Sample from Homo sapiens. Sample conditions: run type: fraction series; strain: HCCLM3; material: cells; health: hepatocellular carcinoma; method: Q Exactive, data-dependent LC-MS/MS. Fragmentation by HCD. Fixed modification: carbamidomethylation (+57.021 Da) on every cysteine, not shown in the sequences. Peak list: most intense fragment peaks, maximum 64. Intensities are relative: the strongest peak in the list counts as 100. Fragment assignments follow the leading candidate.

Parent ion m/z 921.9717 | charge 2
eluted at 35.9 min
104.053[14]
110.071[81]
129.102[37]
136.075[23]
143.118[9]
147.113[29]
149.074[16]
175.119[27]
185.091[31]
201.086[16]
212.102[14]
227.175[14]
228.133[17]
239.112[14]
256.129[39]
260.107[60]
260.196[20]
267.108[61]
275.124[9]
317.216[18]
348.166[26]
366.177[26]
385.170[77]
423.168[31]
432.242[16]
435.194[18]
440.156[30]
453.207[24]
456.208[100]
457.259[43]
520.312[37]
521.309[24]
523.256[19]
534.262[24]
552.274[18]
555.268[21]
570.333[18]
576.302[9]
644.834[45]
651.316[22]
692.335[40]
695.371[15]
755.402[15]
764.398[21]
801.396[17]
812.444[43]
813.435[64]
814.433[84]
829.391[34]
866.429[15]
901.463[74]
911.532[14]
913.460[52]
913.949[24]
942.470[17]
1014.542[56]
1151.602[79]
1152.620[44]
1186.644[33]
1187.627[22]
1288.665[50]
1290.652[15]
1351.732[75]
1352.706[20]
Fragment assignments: y1+ +R = 175.119, y4+ +NFS = 523.256, y5+ +Q = 651.316, y6+ +L = 764.398, y7+ +H = 901.463, y8+ +I = 1014.542, y9+ +H = 1151.602, y9++ = 576.302, y10+ +H = 1288.665, y10++ = 644.834, b2+ +[+42.0106]-AA = 185.091, b3+ +A = 256.129, b4+ +E = 385.170, b5+ +A = 456.208, b6+ +V = 555.268, b7+ +H = 692.335, b8+ +H = 829.391, b9+ +I = 942.470, a3+ = 228.133, a8+ = 801.396, prec-NH3++ = 913.460, int(AE) = 201.086, int(HH) = 275.124, H immonium = 110.071
Putative peptide: [+42.0106]-AAAEAVHHIHLQNFSR (confidence 99%)
Chemical formula: C81H123N27O23 | Mass error: +0.2 ppm | Share of listed intensity explained: 45% | Bonds covered: 12 of 15 | Taxon: Homo sapiens | Measured neutral mass: 1841.929 Da